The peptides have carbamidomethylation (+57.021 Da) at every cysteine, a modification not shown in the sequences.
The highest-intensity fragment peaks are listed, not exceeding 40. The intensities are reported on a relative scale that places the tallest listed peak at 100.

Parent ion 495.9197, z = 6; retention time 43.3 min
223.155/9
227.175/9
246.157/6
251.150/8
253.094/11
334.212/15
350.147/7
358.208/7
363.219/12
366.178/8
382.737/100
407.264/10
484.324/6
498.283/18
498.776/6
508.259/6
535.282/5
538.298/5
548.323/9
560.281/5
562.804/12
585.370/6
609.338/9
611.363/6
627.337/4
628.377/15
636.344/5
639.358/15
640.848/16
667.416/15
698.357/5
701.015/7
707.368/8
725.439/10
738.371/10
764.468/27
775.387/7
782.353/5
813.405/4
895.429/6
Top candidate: AIPDHISHGTRADGFDGVEHLREWVR
Confidence: tentative, 60%
Competing matches: none of these - tentative, 40%
Measured neutral mass: 2969.475 Da
Annotation:
y7 2+ 498.283
y8 2+ 562.804
y10 2+ 640.848
y11 2+ 698.357
y20 3+ 775.387

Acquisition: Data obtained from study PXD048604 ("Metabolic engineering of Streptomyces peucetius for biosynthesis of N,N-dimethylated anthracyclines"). Organism: Streptomyces peucetius subsp. caesius. Biomass lysed in SDS buffer, chloroform-methanol precipitation, RapiGest, DTT/iodoacetamide, trypsin digestion, StageTip C18 desalting; nanoLC (HSS T3 C18) on Q Exactive HF, positive DDA, MaxQuant LFQ. Digestion: trypsin. The peptide ions were fragmented by HCD; the mass spectrometer was Q Exactive HF.